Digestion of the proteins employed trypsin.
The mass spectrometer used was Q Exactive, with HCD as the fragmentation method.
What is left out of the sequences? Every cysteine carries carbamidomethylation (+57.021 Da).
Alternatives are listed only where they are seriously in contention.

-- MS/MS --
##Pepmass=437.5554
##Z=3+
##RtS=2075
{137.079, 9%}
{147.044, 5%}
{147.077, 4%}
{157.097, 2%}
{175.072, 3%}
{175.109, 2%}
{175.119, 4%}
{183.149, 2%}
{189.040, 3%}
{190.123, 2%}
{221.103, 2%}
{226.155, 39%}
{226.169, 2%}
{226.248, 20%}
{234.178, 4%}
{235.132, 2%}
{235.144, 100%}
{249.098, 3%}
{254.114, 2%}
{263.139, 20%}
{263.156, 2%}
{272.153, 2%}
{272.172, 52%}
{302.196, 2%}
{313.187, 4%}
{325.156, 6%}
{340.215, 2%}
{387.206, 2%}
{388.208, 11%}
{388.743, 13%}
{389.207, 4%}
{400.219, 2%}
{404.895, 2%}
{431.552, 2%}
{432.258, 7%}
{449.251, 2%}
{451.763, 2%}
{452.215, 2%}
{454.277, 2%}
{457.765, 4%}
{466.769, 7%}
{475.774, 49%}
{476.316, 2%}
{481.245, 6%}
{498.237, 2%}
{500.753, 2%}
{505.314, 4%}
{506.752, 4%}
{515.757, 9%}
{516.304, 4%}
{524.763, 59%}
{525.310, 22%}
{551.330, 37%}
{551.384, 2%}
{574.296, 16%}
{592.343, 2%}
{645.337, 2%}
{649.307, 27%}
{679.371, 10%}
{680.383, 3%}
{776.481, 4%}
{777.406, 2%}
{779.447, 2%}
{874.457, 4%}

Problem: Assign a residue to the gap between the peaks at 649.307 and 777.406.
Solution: A gap of 128.099 fits lysine (K), residue mass 128.095.

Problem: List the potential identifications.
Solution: YVSSPKPIS(ph)PR
Conf.: almost certain
Next best: none

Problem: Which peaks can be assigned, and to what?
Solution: internal SS-CO = 147.077, internal SS = 175.072, y1 = 175.119, internal PK = 226.155, a2 = 235.144, b2 = 263.139, y2 = 272.172, internal SPK = 313.187, y5 2+ = 325.156, y6-H3PO4 2+ = 340.215, y7-H3PO4 2+ = 388.743, y6 2+ = 389.207, internal SSPK = 400.219, precursor-H3PO4 3+ = 404.895, precursor-H2O 3+ = 431.552, y8-H3PO4 2+ = 432.258, y4-H3PO4 = 454.277, y9-H3PO4 2+ = 475.774, y8 2+ = 481.245, y9-H2O 2+ = 515.757, y9 2+ = 524.763, y10-H3PO4 2+ = 525.310, y5-H3PO4 = 551.330, y10 2+ = 574.296, y5 = 649.307, y7-H3PO4 = 776.481, y6 = 777.406, y7 = 874.457

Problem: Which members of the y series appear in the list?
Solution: y1, y2, y5, y6, y7, y8, y9 and y10.

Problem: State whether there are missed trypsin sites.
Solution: None present.

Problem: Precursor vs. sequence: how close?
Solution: Against the calculated m/z of 437.5550, the error is +0.9 ppm.

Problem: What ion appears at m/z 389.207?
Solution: The annotation at m/z 389.207 is y6 2+, which stands for the last 6 residues (KPISPR), charge 2+.